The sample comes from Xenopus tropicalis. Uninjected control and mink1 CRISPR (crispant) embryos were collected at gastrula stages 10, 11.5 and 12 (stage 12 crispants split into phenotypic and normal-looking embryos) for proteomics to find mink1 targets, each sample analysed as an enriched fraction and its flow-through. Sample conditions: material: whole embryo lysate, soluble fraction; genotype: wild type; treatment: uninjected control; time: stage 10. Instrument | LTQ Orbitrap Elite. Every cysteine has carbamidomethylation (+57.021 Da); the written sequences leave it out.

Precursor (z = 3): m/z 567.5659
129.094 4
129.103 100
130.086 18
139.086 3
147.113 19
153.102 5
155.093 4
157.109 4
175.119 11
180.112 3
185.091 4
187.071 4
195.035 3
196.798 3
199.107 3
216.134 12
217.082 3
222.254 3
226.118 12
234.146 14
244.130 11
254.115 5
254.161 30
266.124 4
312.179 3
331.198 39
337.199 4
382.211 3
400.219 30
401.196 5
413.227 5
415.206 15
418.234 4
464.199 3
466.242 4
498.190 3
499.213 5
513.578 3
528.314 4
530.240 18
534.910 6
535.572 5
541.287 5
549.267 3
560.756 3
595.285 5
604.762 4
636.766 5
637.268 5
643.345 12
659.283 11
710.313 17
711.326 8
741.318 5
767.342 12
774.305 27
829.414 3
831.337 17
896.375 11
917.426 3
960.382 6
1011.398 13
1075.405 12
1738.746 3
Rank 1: RPM[+15.9949]EEDGEDKS[+79.9663]PSK (0.99)
PTMs: oxidation on M3 and phosphorylation on S11; Calculated monoisotopic mass: 1699.6760 Da; Precursor mass error: -0.1 ppm; Explained intensity: 81%; Taxon: Xenopus tropicalis
Fragment ions:
  129.103 y1-H2O
  331.198 y3
  400.219 y4-H3PO4
  254.161 b2
  774.305 b6
  147.113 y1
  130.086 y1-NH3
  530.240 b4
  831.337 b7
  710.313 b6-CH4SO
  415.206 y8-H3PO4^2
  234.146 y2
  1011.398 b9-CH4SO
  643.345 y6-H3PO4
  767.342 b7-CH4SO
  1075.405 b9
  216.134 y2-H2O
  659.283 b5
  244.130 int DK
  896.375 b8-CH4SO
  711.326 b6-CH4SO isotope
  534.910 p-H3PO4^3
  960.382 b8
  741.318 y6
  401.196 b3
  595.285 b5-CH4SO
  637.268 b11-H3PO4^2 isotope
  636.766 b11-H3PO4^2
  466.242 b4-CH4SO
  187.071 int GE
  337.199 b3-CH4SO
  185.091 int PS
  528.314 y5-H3PO4
  829.414 y8-H3PO4
  498.190 y4
  464.199 y8^2